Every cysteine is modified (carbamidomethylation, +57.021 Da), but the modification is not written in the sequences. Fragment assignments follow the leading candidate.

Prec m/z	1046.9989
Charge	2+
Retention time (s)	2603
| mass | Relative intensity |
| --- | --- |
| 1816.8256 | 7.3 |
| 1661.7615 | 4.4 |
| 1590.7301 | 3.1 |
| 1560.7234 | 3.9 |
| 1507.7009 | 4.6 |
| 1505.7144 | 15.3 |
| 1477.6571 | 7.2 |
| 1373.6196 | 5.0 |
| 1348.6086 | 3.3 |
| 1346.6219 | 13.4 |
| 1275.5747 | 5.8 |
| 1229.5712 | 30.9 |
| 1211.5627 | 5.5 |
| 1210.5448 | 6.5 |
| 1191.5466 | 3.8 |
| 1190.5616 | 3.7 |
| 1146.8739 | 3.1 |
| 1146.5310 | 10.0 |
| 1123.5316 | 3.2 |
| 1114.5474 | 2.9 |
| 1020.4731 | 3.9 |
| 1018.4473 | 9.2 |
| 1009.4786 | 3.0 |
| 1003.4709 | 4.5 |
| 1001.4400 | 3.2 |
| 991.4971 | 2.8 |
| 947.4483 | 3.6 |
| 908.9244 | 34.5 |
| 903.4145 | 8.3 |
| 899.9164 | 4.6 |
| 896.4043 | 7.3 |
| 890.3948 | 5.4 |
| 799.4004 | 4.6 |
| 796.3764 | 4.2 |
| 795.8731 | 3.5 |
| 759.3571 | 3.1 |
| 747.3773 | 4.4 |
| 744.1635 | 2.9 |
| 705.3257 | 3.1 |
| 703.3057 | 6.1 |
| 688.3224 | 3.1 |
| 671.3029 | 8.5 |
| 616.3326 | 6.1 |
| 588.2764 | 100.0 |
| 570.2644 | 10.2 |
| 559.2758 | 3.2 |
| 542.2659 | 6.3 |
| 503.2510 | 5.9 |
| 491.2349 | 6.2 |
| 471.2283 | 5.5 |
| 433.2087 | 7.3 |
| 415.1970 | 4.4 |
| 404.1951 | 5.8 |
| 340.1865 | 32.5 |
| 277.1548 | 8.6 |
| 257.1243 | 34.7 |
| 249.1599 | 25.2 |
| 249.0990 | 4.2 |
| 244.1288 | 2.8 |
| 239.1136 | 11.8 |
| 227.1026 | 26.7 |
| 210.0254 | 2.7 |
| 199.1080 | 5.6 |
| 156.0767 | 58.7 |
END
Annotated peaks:
y1: 156.0767
internal-PE-28: 199.1080
internal-PE: 227.1026
y2-18: 239.1136
internal-KD: 244.1288
a2: 249.1599
y2: 257.1243
b2: 277.1548
internal-LPE: 340.1865
y3: 404.1951
internal-PSFT: 433.2087
internal-PELM: 471.2283
b4: 503.2510
internal-PELMA: 542.2659
y5-18: 570.2644
y5: 588.2764
b5: 616.3326
internal-PELMAE: 671.3029
y6: 703.3057
b6: 747.3773
y14^2+: 795.8731
y14^2+ isotope: 796.3764
y16-18^2+: 899.9164
y8: 903.4145
y16^2+: 908.9244
b8: 947.4483
y9: 1018.4473
y10: 1146.5310
b10: 1190.5616
y11: 1275.5747
y12: 1346.6219
y13: 1477.6571
b13: 1505.7144
y14: 1590.7301
y16: 1816.8256
Best match: YLPELMAEKDSLDPSFTH [0.99]
Modifications: none
Monoisotopic mass: 2091.9823 Da
Backbone bonds with an ion: 13 of 17
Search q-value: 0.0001
Residues the ladder does not order: Y1-L2, P3-E4, S11-L12, P14-S15

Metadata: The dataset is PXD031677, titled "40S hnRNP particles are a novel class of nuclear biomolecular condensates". Organism(s): Homo sapiens. The protease used was trypsin.